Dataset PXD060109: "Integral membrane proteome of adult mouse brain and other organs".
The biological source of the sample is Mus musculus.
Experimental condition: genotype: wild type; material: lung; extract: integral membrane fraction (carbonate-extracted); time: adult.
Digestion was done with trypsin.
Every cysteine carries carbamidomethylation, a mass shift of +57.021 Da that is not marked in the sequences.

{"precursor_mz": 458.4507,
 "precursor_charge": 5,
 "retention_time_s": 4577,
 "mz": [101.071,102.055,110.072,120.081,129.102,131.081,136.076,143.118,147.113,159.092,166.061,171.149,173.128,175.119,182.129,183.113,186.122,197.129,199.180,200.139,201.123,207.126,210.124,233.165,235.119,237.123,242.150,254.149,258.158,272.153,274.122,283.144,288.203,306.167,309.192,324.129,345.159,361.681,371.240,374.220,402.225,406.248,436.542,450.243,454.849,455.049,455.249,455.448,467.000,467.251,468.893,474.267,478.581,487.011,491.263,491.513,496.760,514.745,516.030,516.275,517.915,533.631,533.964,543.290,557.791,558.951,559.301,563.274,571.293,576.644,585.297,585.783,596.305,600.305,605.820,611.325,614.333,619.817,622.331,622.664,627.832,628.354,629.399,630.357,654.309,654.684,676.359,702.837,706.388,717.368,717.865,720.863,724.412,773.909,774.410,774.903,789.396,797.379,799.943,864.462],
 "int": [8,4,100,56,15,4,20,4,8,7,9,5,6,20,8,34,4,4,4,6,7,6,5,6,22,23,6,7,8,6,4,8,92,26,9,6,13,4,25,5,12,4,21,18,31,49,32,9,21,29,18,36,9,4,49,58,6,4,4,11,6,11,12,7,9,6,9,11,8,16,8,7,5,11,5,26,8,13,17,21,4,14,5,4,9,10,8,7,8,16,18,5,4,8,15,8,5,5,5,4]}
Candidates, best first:
1) QVVPHEHRPEIELLHADLR, probability 99%
Molecular formula: C101H162N32O29
Calculated monoisotopic mass: 2287.2185 Da
Precursor mass error: -0.6 ppm
Share of listed intensity explained: 43%
Cleavages seen: 9 of 18
Organism: Mus musculus
Observed mass: 2287.217 Da
Order not fixed by the main ion series: Q1-V3, H7-L13, A16-D17
Fragment assignments:
175.12	y1
288.20	y2
474.27	y4
611.33	y5
306.17	y5²⁺
724.41	y6
799.94	y13²⁺
533.63	y13³⁺
864.46	y14²⁺
576.64	y14³⁺
622.33	y15³⁺
654.68	y16³⁺
210.12	b2-H2O
309.19	b3-H2O
406.25	b4-H2O
272.15	b5-H2O²⁺
596.31	b10-H2O²⁺
717.37	b12-H2O²⁺
717.87	b12-NH3²⁺
773.91	b13-H2O²⁺
101.07	a1
200.14	a2
454.85	p-H2O⁵⁺
455.05	p-NH3⁵⁺
324.13	internal HAD
102.06	Imm-E
110.07	Imm-H
455.25	p-NH3⁵⁺+i
455.45	p-NH3⁵⁺+2i
533.96	y13³⁺+i
622.66	y15³⁺+i